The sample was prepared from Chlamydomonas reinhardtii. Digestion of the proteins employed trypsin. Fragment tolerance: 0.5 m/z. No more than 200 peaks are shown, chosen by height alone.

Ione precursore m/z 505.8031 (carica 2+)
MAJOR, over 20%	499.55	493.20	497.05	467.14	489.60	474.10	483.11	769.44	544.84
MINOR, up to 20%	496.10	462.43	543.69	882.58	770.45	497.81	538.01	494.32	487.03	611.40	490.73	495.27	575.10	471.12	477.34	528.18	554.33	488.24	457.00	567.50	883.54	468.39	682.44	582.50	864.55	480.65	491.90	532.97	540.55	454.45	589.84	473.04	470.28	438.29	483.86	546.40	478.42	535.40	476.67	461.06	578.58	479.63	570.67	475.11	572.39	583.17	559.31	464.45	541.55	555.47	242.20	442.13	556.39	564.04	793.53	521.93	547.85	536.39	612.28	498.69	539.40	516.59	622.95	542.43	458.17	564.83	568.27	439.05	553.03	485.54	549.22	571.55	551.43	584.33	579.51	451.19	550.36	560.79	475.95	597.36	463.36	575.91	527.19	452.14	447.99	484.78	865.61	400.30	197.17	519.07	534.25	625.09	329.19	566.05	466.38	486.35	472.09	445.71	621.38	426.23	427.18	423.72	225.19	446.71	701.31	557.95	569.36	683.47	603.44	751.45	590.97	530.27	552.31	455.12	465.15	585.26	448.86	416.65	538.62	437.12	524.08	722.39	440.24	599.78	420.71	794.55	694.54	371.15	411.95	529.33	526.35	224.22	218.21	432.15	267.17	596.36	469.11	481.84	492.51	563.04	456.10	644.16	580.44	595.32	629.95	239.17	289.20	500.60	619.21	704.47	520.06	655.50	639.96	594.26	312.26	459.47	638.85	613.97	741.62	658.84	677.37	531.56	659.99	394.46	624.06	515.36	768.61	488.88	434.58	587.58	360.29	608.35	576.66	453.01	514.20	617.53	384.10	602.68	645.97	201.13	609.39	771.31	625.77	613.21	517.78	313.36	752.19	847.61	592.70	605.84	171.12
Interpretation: KLSAGPPAAAK (probable)
Elemental formula: C45H79N13O13; Error: -0.4 ppm; Backbone bonds with an ion: 5 of 10; Neutral mass: 1009.592 Da; Residues whose order the peaks leave open: G5-A9, A10-K11
Annotation: [(242.20, "b2"), (497.05, "prec-H2O^2"), (611.40, "y7"), (612.28, "y7 iso1"), (682.44, "y8"), (683.47, "y8 iso1"), (769.44, "y9"), (770.45, "y9 iso1"), (793.53, "b9"), (794.55, "b9 iso1"), (882.58, "y10"), (883.54, "y10 iso1")]